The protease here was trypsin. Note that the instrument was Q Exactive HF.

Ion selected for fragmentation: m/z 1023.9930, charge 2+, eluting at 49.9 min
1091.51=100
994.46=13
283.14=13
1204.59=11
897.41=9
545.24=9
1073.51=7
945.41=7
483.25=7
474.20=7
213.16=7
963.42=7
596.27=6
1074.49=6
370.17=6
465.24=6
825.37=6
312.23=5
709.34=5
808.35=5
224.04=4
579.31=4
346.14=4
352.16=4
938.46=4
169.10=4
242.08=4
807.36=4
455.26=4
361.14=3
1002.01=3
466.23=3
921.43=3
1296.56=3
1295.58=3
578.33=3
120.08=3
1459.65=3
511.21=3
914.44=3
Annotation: 596.27 y5+, 709.34 y6+, 897.41 y8+, 994.46 y9+, 1091.51 y10+, 1204.59 y11+, 361.14 b4+, 1073.51 y10-H2O+, 1074.49 y10-NH3+, 914.44 y18-NH3++, 242.08 b3-H2O+, 511.21 b6-H2O+, 825.37 b9-H2O+, 938.46 b10-H2O+, 169.10 internal PA, 283.14 internal PAN, 370.17 internal PANS, 483.25 internal PANSL
Interpretation: DSGTPANSLLPPGMLGYNDK 90%
PTMs: none; Elemental formula: C88H139N23O31S; Calculated monoisotopic mass: 2045.9728 Da; Precursor error: -0.7 ppm; Explained intensity: 67%; Bonds covered: 7 of 19; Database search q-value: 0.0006; Neutral mass: 2045.971 Da